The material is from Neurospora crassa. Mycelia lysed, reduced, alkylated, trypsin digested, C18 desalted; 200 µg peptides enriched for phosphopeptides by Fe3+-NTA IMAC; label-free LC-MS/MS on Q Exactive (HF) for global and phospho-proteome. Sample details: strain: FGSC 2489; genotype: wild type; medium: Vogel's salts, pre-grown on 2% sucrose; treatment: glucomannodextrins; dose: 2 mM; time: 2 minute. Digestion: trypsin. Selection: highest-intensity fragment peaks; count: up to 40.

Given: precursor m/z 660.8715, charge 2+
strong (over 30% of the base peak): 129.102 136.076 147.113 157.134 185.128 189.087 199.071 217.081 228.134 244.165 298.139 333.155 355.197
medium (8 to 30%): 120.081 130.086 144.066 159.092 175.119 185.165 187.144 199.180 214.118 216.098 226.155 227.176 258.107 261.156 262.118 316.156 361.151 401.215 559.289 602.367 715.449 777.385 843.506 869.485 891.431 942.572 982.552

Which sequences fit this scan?
QSYVQLLNSIR
Chance of being right: 90%
Lower-ranked matches: -

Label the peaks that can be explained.
b2-NH3 at 199.071, immonium Y at 136.076, y7 at 843.506, y1 at 175.119, y6 at 715.449, y5 at 602.367, b3-H2O at 361.151, y8 at 942.572, b2 at 216.098

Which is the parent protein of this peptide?
Metacaspase-1A (casA, Q7S232), residues 417 to 427 (other genes whose proteins hold it: 1).

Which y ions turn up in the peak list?
y1, y5, y6, y7 and y8.

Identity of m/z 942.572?
The annotation at m/z 942.572 is y8, which stands for the last 8 residues (VQLLNSIR), charge 1+.